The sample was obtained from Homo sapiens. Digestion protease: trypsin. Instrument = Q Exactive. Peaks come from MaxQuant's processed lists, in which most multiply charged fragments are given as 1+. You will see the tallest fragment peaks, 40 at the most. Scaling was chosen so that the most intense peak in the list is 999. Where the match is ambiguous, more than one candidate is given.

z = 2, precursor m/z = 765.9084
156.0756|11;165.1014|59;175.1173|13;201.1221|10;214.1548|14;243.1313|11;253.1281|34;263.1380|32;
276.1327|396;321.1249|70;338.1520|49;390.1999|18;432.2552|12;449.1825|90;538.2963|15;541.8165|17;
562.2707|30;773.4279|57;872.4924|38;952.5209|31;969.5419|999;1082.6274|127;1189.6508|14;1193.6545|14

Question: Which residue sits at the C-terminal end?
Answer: R (arginine).

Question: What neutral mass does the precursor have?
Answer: By the relation M = (m/z − 1.00728) × 2, M is 1529.802 Da.

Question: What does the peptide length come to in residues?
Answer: 13 residues.

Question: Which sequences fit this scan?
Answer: [Acetyl]-MFQLPVNNLGSLR
Chance of being right: 0.99

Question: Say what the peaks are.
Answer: 175.12 = y1, 432.26 = y4, 773.43 = y7, 872.49 = y8, 969.54 = y9, 1082.63 = y10, 541.82 = y10++, 321.12 = b2, 449.18 = b3, 562.27 = b4, 952.52 = y9-NH3, 1193.65 = y11-NH3, 201.12 = int(SL), 276.13 = int(FQ), 538.30 = int(PVNNL)

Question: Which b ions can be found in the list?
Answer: b2, b3 and b4.

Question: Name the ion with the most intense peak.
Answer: The ion observed at m/z 969.5419 is y9. It represents the last 9 residues (PVNNLGSLR), charge 1+.

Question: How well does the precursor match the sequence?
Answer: Compared with the calculated m/z (765.9085), the error amounts to -0.1 ppm.

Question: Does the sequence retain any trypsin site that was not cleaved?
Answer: No missed cleavages.